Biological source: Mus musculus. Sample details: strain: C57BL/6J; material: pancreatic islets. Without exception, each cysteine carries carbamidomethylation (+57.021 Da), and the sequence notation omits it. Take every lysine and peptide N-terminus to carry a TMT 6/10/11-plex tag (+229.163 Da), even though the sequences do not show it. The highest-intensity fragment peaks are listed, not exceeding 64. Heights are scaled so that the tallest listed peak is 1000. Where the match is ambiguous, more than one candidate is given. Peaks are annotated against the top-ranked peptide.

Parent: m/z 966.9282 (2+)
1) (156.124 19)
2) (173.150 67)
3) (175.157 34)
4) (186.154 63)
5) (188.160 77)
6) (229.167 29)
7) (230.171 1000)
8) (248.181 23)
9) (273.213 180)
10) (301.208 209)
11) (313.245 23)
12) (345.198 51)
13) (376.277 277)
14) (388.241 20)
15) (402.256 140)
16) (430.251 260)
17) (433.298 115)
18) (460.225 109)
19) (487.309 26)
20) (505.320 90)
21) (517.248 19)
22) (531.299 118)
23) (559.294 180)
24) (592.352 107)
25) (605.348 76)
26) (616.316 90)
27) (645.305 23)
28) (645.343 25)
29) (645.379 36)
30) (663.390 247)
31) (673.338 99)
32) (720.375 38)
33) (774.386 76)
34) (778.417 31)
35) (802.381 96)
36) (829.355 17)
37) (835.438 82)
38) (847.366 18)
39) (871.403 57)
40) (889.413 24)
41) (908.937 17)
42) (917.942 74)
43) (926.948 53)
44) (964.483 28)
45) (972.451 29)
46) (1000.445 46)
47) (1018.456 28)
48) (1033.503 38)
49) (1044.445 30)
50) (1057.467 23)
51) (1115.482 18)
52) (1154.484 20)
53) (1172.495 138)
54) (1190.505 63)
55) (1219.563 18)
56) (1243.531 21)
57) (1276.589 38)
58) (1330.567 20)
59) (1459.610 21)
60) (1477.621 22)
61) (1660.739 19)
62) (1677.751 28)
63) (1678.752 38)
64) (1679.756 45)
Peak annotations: 376.277: y1, 505.320: y2, 592.352: y3, 663.390: y4, 778.417: y5, 835.438: y6, 964.483: y7, 301.208: b1, 430.251: b2, 559.294: b3, 616.316: b4, 673.338: b5, 802.381: b6, 487.309: y2-H2O, 645.379: y4-H2O, 1033.503: y8-H3PO4, 1219.563: y10-H3PO4, 1276.589: y11-H3PO4, 871.403: b7-H3PO4, 1000.445: b8-H3PO4, 1057.467: b9-H3PO4, 1172.495: b10-H3PO4, 1243.531: b11-H3PO4, 1330.567: b12-H3PO4, 1459.610: b13-H3PO4, 273.213: a1, 402.256: a2, 531.299: a3, 645.343: a5, 774.386: a6, 917.942: p-H3PO4++, 230.171: cleaved tag
Peptide call: AEEGGES(ph)EGDASEK
Estimated confidence: 99%
Molecular formula: C69[13C]8H124N17[15N]2O36P
Calculated monoisotopic mass: 1931.8403 Da
Precursor error: +0.8 ppm
Matched intensity: 76%
Cleavages seen: 13 of 13
Protein: 17S U2 SnRNP complex component HTATSF1 (Htatsf1, Q8BGC0)
Position in protein: 435-448
Species: Mus musculus
Neutral mass: 1931.842 Da
Order taken from the database: none